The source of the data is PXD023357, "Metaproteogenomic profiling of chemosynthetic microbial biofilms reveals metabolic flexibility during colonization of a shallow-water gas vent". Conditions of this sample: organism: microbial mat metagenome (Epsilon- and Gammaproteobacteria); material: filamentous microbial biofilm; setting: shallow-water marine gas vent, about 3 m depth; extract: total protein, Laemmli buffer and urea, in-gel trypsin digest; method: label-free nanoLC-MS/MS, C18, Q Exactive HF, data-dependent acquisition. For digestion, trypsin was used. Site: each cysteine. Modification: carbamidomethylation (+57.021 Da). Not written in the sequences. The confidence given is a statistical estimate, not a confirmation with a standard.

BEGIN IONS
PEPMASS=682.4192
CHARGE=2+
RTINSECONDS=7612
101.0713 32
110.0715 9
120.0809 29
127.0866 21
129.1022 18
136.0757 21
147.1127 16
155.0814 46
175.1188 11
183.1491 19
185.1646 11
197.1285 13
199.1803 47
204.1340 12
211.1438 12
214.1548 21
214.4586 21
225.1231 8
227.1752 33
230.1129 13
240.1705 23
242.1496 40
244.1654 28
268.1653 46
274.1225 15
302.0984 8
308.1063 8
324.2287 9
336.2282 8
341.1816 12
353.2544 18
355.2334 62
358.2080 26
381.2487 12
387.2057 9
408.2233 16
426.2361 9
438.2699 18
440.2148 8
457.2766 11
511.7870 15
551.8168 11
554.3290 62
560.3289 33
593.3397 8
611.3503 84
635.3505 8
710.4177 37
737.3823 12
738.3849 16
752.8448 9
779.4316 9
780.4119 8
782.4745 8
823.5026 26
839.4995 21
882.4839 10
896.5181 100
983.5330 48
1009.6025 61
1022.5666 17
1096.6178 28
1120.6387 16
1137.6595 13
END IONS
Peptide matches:
1. ILQLGGTPLLNPK | confident
PTMs: none | Chemical formula: C63H110N16O17 | Precursor error: +0.3 ppm | Backbone bonds with an ion: 8 of 12 | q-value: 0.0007 | Measured neutral mass: 1362.824 Da | Order not fixed by the main ion series: T7-L10
Fragment matches: 147.1127 is y1 | 244.1654 is y2 | 358.2080 is y3 | 782.4745 is y7 | 839.4995 is y8 | 896.5181 is y9 | 1009.6025 is y10 | 1137.6595 is y11 | 227.1752 is b2 | 355.2334 is b3 | 129.1022 is y1-H2O | 341.1816 is y3-NH3 | 1120.6387 is y11-NH3 | 560.3289 is y11-H2O^2 | 199.1803 is a2 | 324.2287 is int PLL | 438.2699 is int PLLN | 101.0713 is Q immonium
Looks chimeric with: GPILCLVGPPGVGK (2+, m/z 682.39): 155.0814 is b2 | 204.1340 is y2 | 268.1653 is b3 | 381.2487 is b4 | 457.2766 is y5 | 554.3290 is y6 | 611.3503 is y7 | 710.4177 is y8 | 823.5026 is y9 | 983.5330 is y10 | 1096.6178 is y11